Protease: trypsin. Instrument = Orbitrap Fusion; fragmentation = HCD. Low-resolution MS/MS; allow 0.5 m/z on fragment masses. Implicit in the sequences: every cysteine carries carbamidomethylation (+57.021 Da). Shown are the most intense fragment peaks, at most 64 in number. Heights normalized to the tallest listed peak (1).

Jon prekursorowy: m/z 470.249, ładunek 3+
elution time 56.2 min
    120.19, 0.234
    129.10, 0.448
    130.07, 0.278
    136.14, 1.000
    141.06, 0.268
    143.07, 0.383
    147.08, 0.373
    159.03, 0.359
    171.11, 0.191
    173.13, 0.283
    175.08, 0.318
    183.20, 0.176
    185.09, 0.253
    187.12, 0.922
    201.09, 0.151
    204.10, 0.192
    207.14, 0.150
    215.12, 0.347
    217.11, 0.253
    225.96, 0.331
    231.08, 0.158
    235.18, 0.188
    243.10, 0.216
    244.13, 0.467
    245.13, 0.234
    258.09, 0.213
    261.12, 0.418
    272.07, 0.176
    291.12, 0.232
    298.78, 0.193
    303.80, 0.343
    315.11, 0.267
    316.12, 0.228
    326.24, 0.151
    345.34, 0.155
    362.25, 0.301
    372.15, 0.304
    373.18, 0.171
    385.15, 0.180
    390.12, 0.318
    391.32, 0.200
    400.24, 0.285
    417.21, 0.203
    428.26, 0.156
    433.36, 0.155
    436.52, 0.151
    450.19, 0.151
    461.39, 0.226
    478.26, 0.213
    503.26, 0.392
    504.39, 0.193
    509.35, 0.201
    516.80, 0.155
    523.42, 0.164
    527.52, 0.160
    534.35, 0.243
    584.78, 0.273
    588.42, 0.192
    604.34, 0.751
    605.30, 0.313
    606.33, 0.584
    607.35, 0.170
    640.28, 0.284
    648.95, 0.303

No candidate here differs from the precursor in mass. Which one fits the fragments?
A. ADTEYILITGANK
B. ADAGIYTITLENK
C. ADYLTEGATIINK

Option B. b and y ions matched in the spectrum: 4 for A, 9 for B and 5 for C.

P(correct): 0.99
Explained peaks:
mz,ion
147.08,y1
261.12,y2
390.12,y3
503.26,y4
604.34,y5
187.12,b2
258.09,b3
315.11,b4
428.26,b5
129.10,y1-H2O
243.10,y2-H2O
159.03,a2
400.24,a5
136.14,imm Y
605.30,y5+i